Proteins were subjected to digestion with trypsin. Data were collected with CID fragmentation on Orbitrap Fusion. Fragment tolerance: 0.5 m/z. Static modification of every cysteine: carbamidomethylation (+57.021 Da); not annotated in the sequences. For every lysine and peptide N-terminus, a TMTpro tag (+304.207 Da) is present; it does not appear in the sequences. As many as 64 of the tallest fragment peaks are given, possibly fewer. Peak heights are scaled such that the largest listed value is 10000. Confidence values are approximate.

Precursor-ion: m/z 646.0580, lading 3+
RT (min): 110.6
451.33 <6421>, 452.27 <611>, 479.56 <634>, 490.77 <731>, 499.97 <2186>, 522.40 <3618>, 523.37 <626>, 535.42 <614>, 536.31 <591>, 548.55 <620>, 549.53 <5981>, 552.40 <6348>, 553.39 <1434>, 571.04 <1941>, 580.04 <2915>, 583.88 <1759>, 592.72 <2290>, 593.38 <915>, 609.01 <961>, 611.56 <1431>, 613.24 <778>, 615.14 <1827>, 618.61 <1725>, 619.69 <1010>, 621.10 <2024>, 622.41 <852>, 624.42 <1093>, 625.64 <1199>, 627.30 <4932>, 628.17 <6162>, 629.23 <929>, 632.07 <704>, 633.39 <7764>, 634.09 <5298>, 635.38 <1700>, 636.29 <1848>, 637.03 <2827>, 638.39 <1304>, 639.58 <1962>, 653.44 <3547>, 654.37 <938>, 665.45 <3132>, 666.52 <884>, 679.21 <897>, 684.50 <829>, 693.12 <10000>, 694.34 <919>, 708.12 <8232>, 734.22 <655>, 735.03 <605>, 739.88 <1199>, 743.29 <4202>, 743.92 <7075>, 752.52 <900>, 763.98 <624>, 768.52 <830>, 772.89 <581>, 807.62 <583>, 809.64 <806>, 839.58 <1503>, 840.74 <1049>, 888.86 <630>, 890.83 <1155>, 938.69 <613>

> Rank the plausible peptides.
LTHLGTAVSVMAK
Posterior probability: 0.99

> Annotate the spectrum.
- 451.33: y1 +K
- 522.40: y2 +A
- 653.44: y3 +M
- 752.52: y4 +V
- 839.58: y5 +S
- 938.69: y6 +V
- 499.97: b7++
- 549.53: b8++ +V
- 708.12: b11++ +SVM
- 743.92: b12++ +A
- 635.38: y3-H2O
- 638.39: b3-H2O
- 452.27: y1 13C
- 523.37: y2 13C
- 654.37: y3 13C
- 840.74: y5 13C

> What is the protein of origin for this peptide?
RB1-inducible coiled-coil protein 1 (RB1CC1, Q8TDY2), residues 189 to 201.

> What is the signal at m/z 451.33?
m/z 451.33 is y1: the last residue (K), charge 1+.